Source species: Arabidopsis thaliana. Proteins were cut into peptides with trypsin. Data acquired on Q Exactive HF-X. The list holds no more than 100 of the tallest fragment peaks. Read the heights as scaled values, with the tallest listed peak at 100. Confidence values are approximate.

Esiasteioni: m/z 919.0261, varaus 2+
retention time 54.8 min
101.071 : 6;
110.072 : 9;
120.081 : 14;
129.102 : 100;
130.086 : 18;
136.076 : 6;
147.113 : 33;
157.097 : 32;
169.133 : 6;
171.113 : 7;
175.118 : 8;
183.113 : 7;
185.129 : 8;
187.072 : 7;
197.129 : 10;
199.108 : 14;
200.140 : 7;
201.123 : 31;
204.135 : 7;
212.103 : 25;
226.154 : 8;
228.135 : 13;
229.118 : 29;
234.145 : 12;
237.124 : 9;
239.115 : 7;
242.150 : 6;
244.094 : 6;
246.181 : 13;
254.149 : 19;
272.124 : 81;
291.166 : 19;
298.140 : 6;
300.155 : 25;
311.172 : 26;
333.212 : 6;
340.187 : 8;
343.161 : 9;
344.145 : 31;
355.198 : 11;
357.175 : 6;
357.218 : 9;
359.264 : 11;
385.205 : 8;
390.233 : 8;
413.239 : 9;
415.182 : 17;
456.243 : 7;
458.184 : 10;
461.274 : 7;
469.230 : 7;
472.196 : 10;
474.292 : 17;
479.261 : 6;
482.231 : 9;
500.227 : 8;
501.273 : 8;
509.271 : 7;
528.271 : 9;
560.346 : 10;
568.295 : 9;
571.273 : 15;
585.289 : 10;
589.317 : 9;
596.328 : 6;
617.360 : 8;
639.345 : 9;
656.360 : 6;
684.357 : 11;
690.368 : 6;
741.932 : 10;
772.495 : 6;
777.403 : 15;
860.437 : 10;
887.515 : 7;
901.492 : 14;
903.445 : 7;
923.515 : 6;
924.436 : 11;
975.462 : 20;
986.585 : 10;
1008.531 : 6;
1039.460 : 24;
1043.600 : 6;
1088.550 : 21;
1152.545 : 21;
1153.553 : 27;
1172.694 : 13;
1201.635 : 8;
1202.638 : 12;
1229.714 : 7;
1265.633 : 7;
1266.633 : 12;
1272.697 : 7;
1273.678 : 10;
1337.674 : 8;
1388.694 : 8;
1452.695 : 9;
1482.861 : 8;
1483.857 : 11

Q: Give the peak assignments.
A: y1 (147.11), y2 (234.15), y3 (333.21), y4 (461.27), y5 (560.35), y7 (772.50), y8 (887.52), y9 (986.59), y11 (1172.69), y14 (1482.86), y14^2 (741.93), b1 (157.10), b2 (254.15), b3 (355.20), y1-17 (130.09), a1 (129.10), a2 (226.15), PNV internal (311.17), PTPNV internal (509.27), imm(Q) (101.07), y14 13C (1483.86)

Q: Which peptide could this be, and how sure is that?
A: [Carbamidomethyl]-VPTPNVSVVDLVVQVSK
Assignment confidence: fairly confident, 90%

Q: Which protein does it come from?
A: Glyceraldehyde-3-phosphate dehydrogenase GAPA1, chloroplastic (GAPA1, P25856), residues 295 to 311 (not unique: other genes encoding it, 4).

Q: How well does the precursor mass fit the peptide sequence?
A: The calculated m/z equals 919.0251; accordingly, the error equals +1.1 ppm.

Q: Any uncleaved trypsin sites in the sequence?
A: No missed cleavages.